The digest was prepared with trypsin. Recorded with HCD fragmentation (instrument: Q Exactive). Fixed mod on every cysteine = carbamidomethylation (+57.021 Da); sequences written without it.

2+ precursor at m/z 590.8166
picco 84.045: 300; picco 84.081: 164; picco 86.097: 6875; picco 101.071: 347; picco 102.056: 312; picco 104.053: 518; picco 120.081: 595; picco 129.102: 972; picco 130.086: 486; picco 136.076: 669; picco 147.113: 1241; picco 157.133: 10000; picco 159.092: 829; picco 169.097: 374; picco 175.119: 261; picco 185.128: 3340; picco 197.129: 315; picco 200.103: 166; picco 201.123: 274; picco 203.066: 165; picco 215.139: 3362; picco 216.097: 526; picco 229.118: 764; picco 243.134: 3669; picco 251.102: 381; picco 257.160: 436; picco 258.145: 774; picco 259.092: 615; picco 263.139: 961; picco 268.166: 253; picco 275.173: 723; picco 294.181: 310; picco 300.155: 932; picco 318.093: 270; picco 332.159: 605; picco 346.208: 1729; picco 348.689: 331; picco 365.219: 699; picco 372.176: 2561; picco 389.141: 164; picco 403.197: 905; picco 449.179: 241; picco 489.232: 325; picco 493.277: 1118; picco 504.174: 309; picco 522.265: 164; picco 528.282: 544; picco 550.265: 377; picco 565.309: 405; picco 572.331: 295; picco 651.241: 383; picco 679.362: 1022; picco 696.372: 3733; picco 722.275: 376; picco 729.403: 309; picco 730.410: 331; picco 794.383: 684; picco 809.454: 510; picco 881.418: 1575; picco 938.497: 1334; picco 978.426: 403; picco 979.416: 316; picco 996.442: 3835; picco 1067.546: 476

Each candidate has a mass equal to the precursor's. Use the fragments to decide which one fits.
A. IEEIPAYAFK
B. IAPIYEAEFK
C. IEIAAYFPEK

Candidate A: IEEIPAYAFK. Count of matched b and y ions: 11 for A, 4 for B and 4 for C.

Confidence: 99%
Assigned peaks:
| m/z | ion |
|---|---|
| 84.045 | imm(E-H2O) |
| 84.081 | imm(K-NH3) |
| 86.097 | imm(L/I) |
| 102.056 | imm(E) |
| 120.081 | imm(F) |
| 129.102 | y1-H2O |
| 130.086 | y1-NH3 |
| 136.076 | imm(Y) |
| 147.113 | y1 |
| 169.097 | int(PA) |
| 215.139 | a2 |
| 243.134 | b2 |
| 259.092 | int(EE) |
| 294.181 | y2 |
| 332.159 | int(PAY) |
| 348.689 | y6++ |
| 365.219 | y3 |
| 372.176 | b3 |
| 403.197 | int(PAYA) |
| 528.282 | y4 |
| 550.265 | int(PAYAF) |
| 696.372 | y6 |
| 809.454 | y7 |
| 938.497 | y8 |
| 1067.546 | y9 |
Looks chimeric with: ALDSDWFAQK (2+, m/z 590.79): b2 185.128, y2 275.173, b3 300.155, y3 346.208, y4 493.277, y6 794.383, y7 881.418, y8 996.442